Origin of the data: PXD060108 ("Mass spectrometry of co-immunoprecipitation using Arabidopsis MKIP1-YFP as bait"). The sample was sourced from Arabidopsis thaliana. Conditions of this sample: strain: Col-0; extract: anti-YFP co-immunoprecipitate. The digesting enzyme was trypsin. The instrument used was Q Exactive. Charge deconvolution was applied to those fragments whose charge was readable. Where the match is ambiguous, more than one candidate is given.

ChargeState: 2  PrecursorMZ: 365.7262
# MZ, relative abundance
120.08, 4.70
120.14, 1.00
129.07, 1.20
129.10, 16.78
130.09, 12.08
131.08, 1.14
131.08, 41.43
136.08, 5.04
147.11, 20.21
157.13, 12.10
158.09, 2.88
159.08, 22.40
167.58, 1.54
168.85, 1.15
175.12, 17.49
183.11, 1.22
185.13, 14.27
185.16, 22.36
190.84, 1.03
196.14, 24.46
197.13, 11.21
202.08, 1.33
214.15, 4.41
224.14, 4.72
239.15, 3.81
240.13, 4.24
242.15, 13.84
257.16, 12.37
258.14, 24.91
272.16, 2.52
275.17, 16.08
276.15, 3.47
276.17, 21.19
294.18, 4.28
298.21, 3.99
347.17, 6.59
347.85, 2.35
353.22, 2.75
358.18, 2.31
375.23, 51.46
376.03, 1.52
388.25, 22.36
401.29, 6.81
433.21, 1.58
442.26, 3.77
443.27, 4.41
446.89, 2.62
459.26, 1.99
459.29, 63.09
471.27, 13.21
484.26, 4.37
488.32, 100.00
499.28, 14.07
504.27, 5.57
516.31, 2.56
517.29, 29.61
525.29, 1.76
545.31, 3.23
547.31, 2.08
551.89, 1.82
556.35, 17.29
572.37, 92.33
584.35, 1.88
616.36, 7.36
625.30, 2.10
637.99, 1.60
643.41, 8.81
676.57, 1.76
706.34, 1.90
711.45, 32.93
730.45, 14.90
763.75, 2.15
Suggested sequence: SALALQK [0.99]
Modifications: none
Elemental formula: C32H59N9O10
Calculated monoisotopic mass: 729.4385 Da
Mass error: -0.9 ppm
Intensity explained: 41%
Backbone bonds with an ion: 6 of 6
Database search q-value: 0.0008
Residues the ladder does not order: none
Peak identities: y1 at 147.11 | y2 at 275.17 | y3 at 388.25 | y4 at 459.29 | y5 at 572.37 | y6 at 643.41 | b2 at 159.08 | b3 at 272.16 | y1-H2O at 129.10 | y1-NH3 at 130.09 | y2-H2O at 257.16 | y2-NH3 at 258.14 | y4-NH3 at 442.26 | a2 at 131.08 | LAL internal at 298.21